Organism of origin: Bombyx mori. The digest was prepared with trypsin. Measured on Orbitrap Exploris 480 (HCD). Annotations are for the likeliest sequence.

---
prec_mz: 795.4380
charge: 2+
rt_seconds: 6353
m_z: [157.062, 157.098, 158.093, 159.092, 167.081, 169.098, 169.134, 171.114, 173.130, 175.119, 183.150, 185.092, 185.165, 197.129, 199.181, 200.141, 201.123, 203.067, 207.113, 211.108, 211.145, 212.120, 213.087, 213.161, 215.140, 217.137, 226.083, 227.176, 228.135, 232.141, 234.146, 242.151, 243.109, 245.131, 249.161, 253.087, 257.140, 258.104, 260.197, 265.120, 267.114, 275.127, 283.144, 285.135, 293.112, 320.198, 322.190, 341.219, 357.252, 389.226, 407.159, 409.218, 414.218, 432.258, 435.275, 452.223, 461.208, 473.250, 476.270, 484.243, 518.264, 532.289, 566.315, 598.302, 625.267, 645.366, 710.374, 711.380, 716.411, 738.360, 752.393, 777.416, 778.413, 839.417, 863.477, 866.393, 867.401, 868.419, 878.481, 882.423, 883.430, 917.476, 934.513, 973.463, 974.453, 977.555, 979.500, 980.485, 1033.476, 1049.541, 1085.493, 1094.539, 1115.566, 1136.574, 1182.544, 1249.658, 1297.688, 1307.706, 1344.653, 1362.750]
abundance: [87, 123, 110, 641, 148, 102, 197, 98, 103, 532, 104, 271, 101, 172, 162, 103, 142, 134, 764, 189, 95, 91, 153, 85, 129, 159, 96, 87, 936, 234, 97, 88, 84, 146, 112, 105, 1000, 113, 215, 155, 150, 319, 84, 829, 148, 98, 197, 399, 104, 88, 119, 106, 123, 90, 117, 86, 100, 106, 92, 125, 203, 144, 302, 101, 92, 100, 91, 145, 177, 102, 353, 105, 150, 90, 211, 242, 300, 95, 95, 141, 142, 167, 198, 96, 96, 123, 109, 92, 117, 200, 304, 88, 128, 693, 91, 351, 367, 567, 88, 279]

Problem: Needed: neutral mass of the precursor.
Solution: First m/z − 1.00728, then × 2: 1588.861 Da.

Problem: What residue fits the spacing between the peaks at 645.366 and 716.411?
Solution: The difference is 71.045, which corresponds to alanine (A), residue mass 71.037.

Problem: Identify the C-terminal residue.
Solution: Arginine (R)

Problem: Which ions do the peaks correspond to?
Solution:
175.119  y(1)+
532.289  y(5)+
645.366  y(6)+
716.411  y(7)+
863.477  y(8)+
934.513  y(9)+
1049.541  y(10)+
1136.574  y(11)+
1249.658  y(12)+
1362.750  y(13)+
228.135  b(2)+
341.219  b(3)+
158.093  y(1)-NH3+
211.108  b(2)-NH3+
710.374  b(7)-NH3+
200.141  a(2)+

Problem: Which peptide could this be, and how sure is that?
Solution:
1. VQLISDAFALAATNR [confident, 99%]

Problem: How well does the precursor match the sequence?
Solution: The error is +2.6 ppm, given a calculated m/z of 795.4359.

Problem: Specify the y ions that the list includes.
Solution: y1, y5, y6, y7, y8, y9, y10, y11, y12 and y13.

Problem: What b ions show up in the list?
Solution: b2 and b3.

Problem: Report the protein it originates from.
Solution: Aminopeptidase (101745887, I3VR83), residues 618 to 632.